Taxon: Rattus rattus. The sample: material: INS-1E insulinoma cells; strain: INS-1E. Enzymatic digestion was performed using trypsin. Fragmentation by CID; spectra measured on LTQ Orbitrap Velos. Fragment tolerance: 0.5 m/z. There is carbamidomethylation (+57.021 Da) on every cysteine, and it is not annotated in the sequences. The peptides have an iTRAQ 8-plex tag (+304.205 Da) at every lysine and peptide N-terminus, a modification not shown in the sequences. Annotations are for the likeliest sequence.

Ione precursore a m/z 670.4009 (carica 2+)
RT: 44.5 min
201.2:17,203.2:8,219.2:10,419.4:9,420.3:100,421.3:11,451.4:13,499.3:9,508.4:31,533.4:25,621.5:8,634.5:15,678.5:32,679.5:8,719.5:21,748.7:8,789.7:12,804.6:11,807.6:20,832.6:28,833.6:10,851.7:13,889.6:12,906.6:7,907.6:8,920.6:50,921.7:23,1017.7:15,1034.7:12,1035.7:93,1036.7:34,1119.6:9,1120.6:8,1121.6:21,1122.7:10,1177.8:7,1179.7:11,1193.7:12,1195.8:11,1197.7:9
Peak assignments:
| m/z | ion |
|---|---|
| 451.4 | y1 +K |
| 508.4 | y2 +G |
| 621.5 | y3 +I |
| 678.5 | y4 +G |
| 807.6 | y5 +E |
| 920.6 | y6 +L |
| 420.3 | b1 +D |
| 533.4 | b2 +L |
| 719.5 | b4 +EG |
| 832.6 | b5 +I |
| 889.6 | b6 +G |
| 634.5 | a3 |
| 804.6 | a5 |
| 421.3 | b1 M+1 |
| 679.5 | y4 M+1 |
| 833.6 | b5 M+1 |
| 921.7 | y6 M+1 |
Peptide call: DLEGIGK (very high, 99%)
Mods: only the fixed ones; Theoretical neutral mass: 1338.7968 Da; Mass error: -7.2 ppm; Bond coverage: 6 of 6; Measured neutral mass: 1338.787 Da; Residues whose order the peaks leave open: none